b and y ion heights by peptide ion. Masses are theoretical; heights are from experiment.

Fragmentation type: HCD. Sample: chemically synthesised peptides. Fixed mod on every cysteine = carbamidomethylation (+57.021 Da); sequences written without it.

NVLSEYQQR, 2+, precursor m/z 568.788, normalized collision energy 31
175.119   519 = y(1)
214.119   4170 = b(2)
303.178   318 = y(2)
327.203   1288 = b(3)
405.691   35 = y(6)^2+
431.236   571 = y(3)
462.233   114 = y(7)^2+
543.277   24 = b(5)
594.299   2018 = y(4)
706.341   93 = b(6)
723.342   1422 = y(5)
810.374   7895 = y(6)
923.458   9999 = y(7)
1022.527   69 = y(8)

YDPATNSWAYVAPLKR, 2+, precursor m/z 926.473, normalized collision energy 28
175.119   591 = y(1)
279.098   218 = b(2)
303.214   61 = y(2)
376.150   209 = b(3)
416.298   35 = y(3)
447.187   290 = b(4)
513.351   1529 = y(4)
548.235   426 = b(5)
552.322   52 = y(9)^2+
584.388   1649 = y(5)
652.859   141 = y(11)^2+
662.278   146 = b(6)
683.456   957 = y(6)
703.383   679 = y(12)^2+
738.902   113 = y(13)^2+
749.310   267 = b(7)
787.428   9999 = y(14)^2+
844.941   543 = y(15)^2+
846.520   1786 = y(7)
917.557   2179 = y(8)
935.389   186 = b(8)
1006.427   284 = b(9)
1103.636   1439 = y(9)
1169.490   138 = b(10)
1190.668   1188 = y(10)
1268.558   141 = b(11)
1304.711   1377 = y(11)
1339.595   170 = b(12)
1405.759   1085 = y(12)
1476.796   262 = y(13)
1573.849   225 = y(14)

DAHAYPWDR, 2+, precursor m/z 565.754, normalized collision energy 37
175.119   5312 = y(1)
290.146   355 = y(2)
324.130   7094 = b(3)
395.167   3100 = b(4)
472.722   2206 = y(7)^2+
476.225   350 = y(3)
508.241   181 = y(8)^2+
558.231   493 = b(5)
573.278   6782 = y(4)
736.341   6957 = y(5)
807.378   9999 = y(6)
944.437   554 = y(7)

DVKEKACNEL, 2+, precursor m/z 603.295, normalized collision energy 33
132.102   2588 = y(1)
215.103   3767 = b(2)
261.145   881 = y(2)
343.198   835 = b(3)
375.187   926 = y(3)
416.205   1527 = b(7)^2+
472.240   2485 = b(4)
496.247   9999 = y(8)^2+
535.218   1042 = y(4)
537.748   5097 = b(9)^2+
545.782   6025 = y(9)^2+
600.335   807 = b(5)
606.255   803 = y(5)
671.372   1030 = b(6)
734.350   3188 = y(6)
831.403   1546 = b(7)
863.393   5839 = y(7)
945.446   1666 = b(8)
991.488   4987 = y(8)
1074.488   464 = b(9)

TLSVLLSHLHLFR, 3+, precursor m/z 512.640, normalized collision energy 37
175.119   4943 = y(1)
215.139   4753 = b(2)
322.187   2190 = y(2)
411.740   3982 = y(6)^2+
435.271   2807 = y(3)
455.256   4111 = y(7)^2+
511.798   2221 = y(8)^2+
568.340   3774 = y(9)^2+
572.330   7392 = y(4)
661.391   2907 = y(11)^2+
685.414   5502 = y(5)
822.473   3974 = y(6)
909.505   9999 = y(7)
1022.589   5048 = y(8)
1135.673   3044 = y(9)

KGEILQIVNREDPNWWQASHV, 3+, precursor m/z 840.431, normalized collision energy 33
118.086   530 = y(1)
186.124   1439 = b(2)
255.145   9999 = y(2)
315.166   2394 = b(3)
342.177   4536 = y(3)
413.214   3444 = y(4)
428.250   3174 = b(4)
541.273   964 = y(5)
541.334   1097 = b(5)
562.767   319 = y(9)^2+
576.348   299 = b(10)^2+
640.870   485 = b(11)^2+
669.393   1067 = b(6)
698.383   8383 = b(12)^2+
727.352   2705 = y(6)
803.931   2239 = b(14)^2+
819.874   555 = y(13)^2+
869.408   1045 = y(14)^2+
881.545   401 = b(8)
896.971   1948 = b(15)^2+
913.432   803 = y(7)
925.950   1365 = y(15)^2+
990.010   1925 = b(16)^2+
1027.474   301 = y(8)
1046.522   1588 = y(17)^2+
1054.040   1038 = b(17)^2+
1089.558   819 = b(18)^2+
1103.064   547 = y(18)^2+
1124.527   3737 = y(9)
1133.074   882 = b(19)^2+
1167.585   487 = y(19)^2+
1196.096   1197 = y(20)^2+
1395.759   385 = b(12)

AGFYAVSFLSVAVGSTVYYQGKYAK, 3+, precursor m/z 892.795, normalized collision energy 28
276.134   4621 = b(3)
381.213   1653 = y(3)
439.198   2418 = b(4)
510.235   2215 = b(5)
817.433   3000 = y(15)^2+
857.452   2927 = y(7)
860.949   3252 = y(16)^2+
917.491   2534 = y(17)^2+
991.025   3684 = y(18)^2+
1020.515   3195 = y(8)
1034.541   9999 = y(19)^2+
1084.075   5615 = y(20)^2+
1119.583   6952 = y(9)
1119.594   6952 = y(21)^2+
1201.126   1639 = y(22)^2+
1213.625   2355 = b(12)
1307.663   2517 = y(11)
1364.684   8920 = y(12)
1463.753   4277 = y(13)
1534.790   4038 = y(14)

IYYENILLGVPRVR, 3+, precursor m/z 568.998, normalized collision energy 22
175.119   27 = y(1)
264.174   41 = y(4)^2+
274.187   5 = y(2)
277.155   3147 = b(2)
313.708   76 = y(5)^2+
342.219   191 = y(6)^2+
398.761   149 = y(7)^2+
440.218   228 = b(3)
455.303   481 = y(8)^2+
511.845   222 = y(9)^2+
527.341   31 = y(4)
568.867   1195 = y(10)^2+
633.388   1534 = y(11)^2+
683.304   33 = b(5)
683.431   16 = y(6)
714.920   9999 = y(12)^2+
796.451   2127 = y(13)^2+
909.472   9 = b(7)
1022.556   7 = b(8)
1079.577   5 = b(9)

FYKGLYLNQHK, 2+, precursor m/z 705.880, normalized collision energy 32
147.113   915 = y(1)
284.172   2484 = y(2)
311.139   1000 = b(2)
401.714   77 = y(6)^2+
412.230   621 = y(3)
439.234   370 = b(3)
458.256   96 = y(7)^2+
486.767   779 = y(8)^2+
496.255   1510 = b(4)
526.273   2112 = y(4)
550.814   6811 = y(9)^2+
609.340   1083 = b(5)
632.346   1422 = y(10)^2+
639.357   2351 = y(5)
772.403   613 = b(6)
802.421   4108 = y(6)
885.487   375 = b(7)
915.505   1398 = y(7)
972.526   9999 = y(8)
999.530   190 = b(8)
1100.621   3261 = y(9)
1127.588   423 = b(9)
1263.684   172 = y(10)
1264.647   303 = b(10)